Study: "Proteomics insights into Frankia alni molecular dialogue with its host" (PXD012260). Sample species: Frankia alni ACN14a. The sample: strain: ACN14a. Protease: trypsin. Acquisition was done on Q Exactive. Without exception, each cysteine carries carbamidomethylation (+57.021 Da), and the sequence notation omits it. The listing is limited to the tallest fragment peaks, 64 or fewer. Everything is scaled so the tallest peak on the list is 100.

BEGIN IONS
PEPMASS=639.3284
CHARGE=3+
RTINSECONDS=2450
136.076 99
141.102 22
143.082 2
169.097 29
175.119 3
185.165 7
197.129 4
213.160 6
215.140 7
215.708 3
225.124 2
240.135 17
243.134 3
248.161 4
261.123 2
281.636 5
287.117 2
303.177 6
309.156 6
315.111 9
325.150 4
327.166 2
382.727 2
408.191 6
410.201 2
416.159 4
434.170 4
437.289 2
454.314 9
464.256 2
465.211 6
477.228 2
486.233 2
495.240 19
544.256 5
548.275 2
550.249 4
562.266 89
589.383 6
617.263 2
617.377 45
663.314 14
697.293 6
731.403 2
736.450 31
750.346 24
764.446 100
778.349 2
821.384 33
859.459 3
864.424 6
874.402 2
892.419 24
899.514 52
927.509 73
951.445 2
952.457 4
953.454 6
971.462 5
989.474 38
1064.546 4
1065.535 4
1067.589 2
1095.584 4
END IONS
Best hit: RVVVYFYPAASTPGCTK
Probability: 99%
Modified residues: only the fixed ones | Calculated monoisotopic mass: 1914.9662 Da | Matched intensity: 87% | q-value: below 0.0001 | Protein: thioredoxin-dependent peroxiredoxin (FRAAL1523, Q0RQJ5) | Organism: Frankia alni | Precursor neutral mass: 1914.963 Da
Peaks accounted for:
- imm. Y, 136.08
- internal PA-CO, 141.10
- internal AA, 143.08
- internal PA, 169.10
- internal PAA, 240.14
- y2, 248.16
- internal YP, 261.12
- y5²⁺, 281.64
- internal PGC, 315.11
- internal PAAS, 327.17
- b6²⁺, 382.73
- y3, 408.19
- internal TPGC, 416.16
- b4-NH3, 437.29
- b4, 454.31
- b7²⁺, 464.26
- y4, 465.21
- y10-H2O²⁺, 486.23
- y10²⁺, 495.24
- y5-H2O, 544.26
- y5, 562.27
- a5, 589.38
- b5, 617.38
- y6, 663.31
- a6, 736.45
- y7, 750.35
- b6, 764.45
- y8, 821.38
- y9-H2O, 874.40
- y9, 892.42
- a7, 899.51
- b7, 927.51
- y10-H2O, 971.46
- y10, 989.47